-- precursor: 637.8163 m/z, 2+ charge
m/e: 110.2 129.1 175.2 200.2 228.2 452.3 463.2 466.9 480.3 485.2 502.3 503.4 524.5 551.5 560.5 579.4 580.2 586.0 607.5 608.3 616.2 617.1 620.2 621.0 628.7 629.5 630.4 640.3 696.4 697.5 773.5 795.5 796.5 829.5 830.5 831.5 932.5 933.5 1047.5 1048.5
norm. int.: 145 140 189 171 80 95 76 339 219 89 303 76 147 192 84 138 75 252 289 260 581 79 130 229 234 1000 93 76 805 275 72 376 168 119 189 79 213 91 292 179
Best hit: NLDHVGHPTER (high)
Molecular formula: C53H83N19O18
Share of listed intensity explained: 52%
Bonds covered: 6 of 10
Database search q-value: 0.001
Species: Homo sapiens
Measured neutral mass: 1273.618 Da
Fragment matches:
110.2 H immonium
175.2 y1
200.2 a2
228.2 b2
452.3 a4
463.2 b4-NH3
466.9 y8 2+
480.3 b4
502.3 y4
503.4 y4 13C
524.5 y9 2+
579.4 b5
696.4 y6
697.5 y6 13C
773.5 b7
795.5 y7
796.5 y7 13C
932.5 y8
933.5 y8 13C
1047.5 y9
1048.5 y9 13C

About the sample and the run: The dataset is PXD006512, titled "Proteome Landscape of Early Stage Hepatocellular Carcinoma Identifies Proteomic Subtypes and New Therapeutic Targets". The sample material stems from Homo sapiens. Proteolysis: trypsin. The peptide ions were fragmented by HCD; the mass spectrometer was Orbitrap Fusion. MS2 resolution: low (0.5 m/z tolerance).